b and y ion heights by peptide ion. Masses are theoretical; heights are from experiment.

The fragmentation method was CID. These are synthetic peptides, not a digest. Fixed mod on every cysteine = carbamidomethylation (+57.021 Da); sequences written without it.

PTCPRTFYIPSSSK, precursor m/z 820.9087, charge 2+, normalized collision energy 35
321.177 40 y(3)
359.138 30 b(3)
408.209 30 y(4)
505.262 599 y(5)
512.239 20 b(8)(2+)
612.292 20 b(5)
617.308 30 b(10)(2+)
618.346 70 y(6)
641.843 20 y(11)(2+)
660.824 10 b(11)(2+)
704.340 10 b(12)(2+)
713.340 30 b(6)
721.858 90 y(12)(2+)
747.856 20 b(13)(2+)
772.382 30 y(13)(2+)
781.409 30 y(7)
860.408 30 b(7)
928.477 10 y(8)
1023.472 120 b(8)
1029.525 20 y(9)
1136.556 999 b(9)
1233.609 10 b(10)
1282.679 60 y(11)
1320.641 40 b(11)
1407.673 40 b(12)
1442.710 10 y(12)
1494.705 20 b(13)

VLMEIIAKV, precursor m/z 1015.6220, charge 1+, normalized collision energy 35
344.200 46 b(3)
430.302 186 y(4)
473.243 453 b(4)
543.386 81 y(5)
586.327 999 b(5)
672.429 81 y(6)
699.411 616 b(6)
770.448 929 b(7)
803.470 93 y(7)
898.543 546 b(8)
916.554 256 y(8)

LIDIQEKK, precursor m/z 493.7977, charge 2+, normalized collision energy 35
147.113 40 y(1)
227.175 140 b(2)
266.658 10 y(4)(2+)
275.208 190 y(2)
323.200 20 y(5)(2+)
342.202 160 b(3)
380.714 190 y(6)(2+)
404.250 40 y(3)
420.745 20 b(7)(2+)
437.256 380 y(7)(2+)
455.286 80 b(4)
532.309 80 y(4)
583.345 40 b(5)
645.393 170 y(5)
712.388 150 b(6)
760.420 999 y(6)
840.483 40 b(7)
873.504 60 y(7)

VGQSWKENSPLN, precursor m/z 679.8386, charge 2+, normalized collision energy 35
246.145 30 y(2)
285.156 40 b(3)
343.198 569 y(3)
343.685 130 b(6)(2+)
372.188 50 b(4)
401.209 10 y(7)(2+)
430.230 220 y(4)
494.248 30 y(8)(2+)
508.743 40 b(9)(2+)
537.764 30 y(9)(2+)
544.273 70 y(5)
557.270 160 b(10)(2+)
558.267 190 b(5)
601.794 40 y(10)(2+)
613.812 500 b(11)(2+)
630.304 300 y(11)(2+)
686.362 60 b(6)
801.410 200 y(7)
815.405 90 b(7)
929.448 330 b(8)
987.489 280 y(8)
1016.480 999 b(9)
1074.521 80 y(9)
1113.532 40 b(10)
1226.616 80 b(11)

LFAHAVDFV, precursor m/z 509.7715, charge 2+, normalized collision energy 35
235.132 110 b(4)(2+)
261.160 120 b(2)
265.155 290 y(2)
332.197 20 b(3)
344.177 20 y(6)(2+)
377.698 50 b(7)(2+)
379.695 40 y(7)(2+)
380.182 150 y(3)
451.232 999 b(8)(2+)
453.229 50 y(8)(2+)
469.256 40 b(4)
479.250 60 y(4)
540.293 70 b(5)
550.287 20 y(5)
639.361 500 b(6)
687.346 20 y(6)
754.388 470 b(7)
758.383 240 y(7)
901.457 839 b(8)
905.452 30 y(8)

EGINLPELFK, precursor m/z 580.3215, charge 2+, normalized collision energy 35
187.071 20 b(2)
294.181 100 y(2)
300.155 20 b(3)
407.265 40 y(3)
414.198 20 b(4)
430.747 20 y(7)(2+)
487.289 40 y(8)(2+)
527.282 70 b(5)
536.308 30 y(4)
633.361 999 y(5)
746.445 100 y(6)
753.378 230 b(7)
860.488 130 y(7)
866.462 420 b(8)
1013.530 30 b(9)

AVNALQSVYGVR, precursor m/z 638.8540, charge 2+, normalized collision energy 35
274.187 70 y(2)
285.156 90 b(3)
331.209 410 y(3)
356.193 210 b(4)
461.261 20 y(8)(2+)
469.277 380 b(5)
494.272 719 y(4)
553.801 430 y(10)(2+)
593.341 220 y(5)
597.336 310 b(6)
603.336 30 y(11)(2+)
680.373 839 y(6)
684.367 110 b(7)
783.436 190 b(8)
808.431 999 y(7)
921.515 390 y(8)
946.499 270 b(9)
992.552 130 y(9)
1003.521 80 b(10)
1102.589 390 b(11)
1106.595 120 y(10)

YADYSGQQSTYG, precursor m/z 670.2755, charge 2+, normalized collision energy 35
235.108 42 b(2)
239.103 541 y(2)
340.150 83 y(3)
350.135 291 b(3)
427.182 458 y(4)
513.198 458 b(4)
555.241 750 y(5)
600.230 291 b(5)
657.251 125 b(6)
740.321 291 y(7)
785.310 666 b(7)
827.353 625 y(8)
913.369 666 b(8)
990.416 167 y(9)
1000.401 167 b(9)
1101.448 999 b(10)

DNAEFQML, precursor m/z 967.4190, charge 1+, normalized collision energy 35
391.201 50 y(3)
430.157 40 b(4)
538.269 100 y(4)
577.225 110 b(5)
667.312 40 y(5)
705.284 340 b(6)
738.349 50 y(6)
836.324 999 b(7)
852.392 20 y(7)